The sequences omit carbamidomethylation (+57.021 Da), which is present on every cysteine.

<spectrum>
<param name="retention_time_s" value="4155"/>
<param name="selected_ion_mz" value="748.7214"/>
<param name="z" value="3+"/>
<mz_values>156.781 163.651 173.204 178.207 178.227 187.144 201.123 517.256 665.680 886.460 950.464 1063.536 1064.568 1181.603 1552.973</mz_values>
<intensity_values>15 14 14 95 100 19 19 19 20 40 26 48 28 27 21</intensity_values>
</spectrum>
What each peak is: {"950.464": "y8", "1063.536": "y9", "201.123": "b2", "517.256": "b4", "1181.603": "b9", "886.460": "y8-CH4SO"}
Match: VTCRPPK[GG]EVIDM[Oxidation]ELSALR (low, 60%) / none of these (low, 40%)
Neutral mass: 2243.142 Da

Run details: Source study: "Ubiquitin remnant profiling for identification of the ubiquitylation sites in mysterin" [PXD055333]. Sample source (organism): Homo sapiens. Protein cleavage by trypsin. Precursors were fragmented using HCD; instrument: Orbitrap Fusion Lumos.